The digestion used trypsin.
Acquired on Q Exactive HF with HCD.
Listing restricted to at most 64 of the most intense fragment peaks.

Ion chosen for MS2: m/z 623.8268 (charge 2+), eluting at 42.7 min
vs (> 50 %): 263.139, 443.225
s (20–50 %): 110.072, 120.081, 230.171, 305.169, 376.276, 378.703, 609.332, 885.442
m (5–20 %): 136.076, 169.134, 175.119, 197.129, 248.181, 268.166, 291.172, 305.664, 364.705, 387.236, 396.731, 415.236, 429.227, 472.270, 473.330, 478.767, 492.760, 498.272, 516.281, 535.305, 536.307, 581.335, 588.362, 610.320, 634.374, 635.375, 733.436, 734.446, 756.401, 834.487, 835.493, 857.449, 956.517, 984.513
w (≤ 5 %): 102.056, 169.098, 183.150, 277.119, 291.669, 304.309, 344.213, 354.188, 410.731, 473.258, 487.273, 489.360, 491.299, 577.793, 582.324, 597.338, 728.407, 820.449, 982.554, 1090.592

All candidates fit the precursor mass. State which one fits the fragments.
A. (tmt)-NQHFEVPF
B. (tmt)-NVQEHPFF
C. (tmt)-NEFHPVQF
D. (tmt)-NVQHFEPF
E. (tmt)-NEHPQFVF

(tmt)-NQHFEVPF, labeled A. A count of matched b and y ions gives 10 for A, 1 for B, 2 for C, 4 for D and 4 for E.

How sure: 95%
Ions assigned: 102.056 -> Imm-E, 110.072 -> Imm-H, 120.081 -> Imm-F, 169.134 -> internal-VP-CO, 197.129 -> internal-VP, 230.171 -> intact tag, 263.139 -> y2, 277.119 -> internal-FE, 344.213 -> b1, 378.703 -> b4^2, 443.225 -> b5^2, 472.270 -> b2, 492.760 -> b6^2, 581.335 -> a3, 609.332 -> b3, 728.407 -> a4, 756.401 -> b4, 857.449 -> a5, 885.442 -> b5, 956.517 -> a6, 984.513 -> b6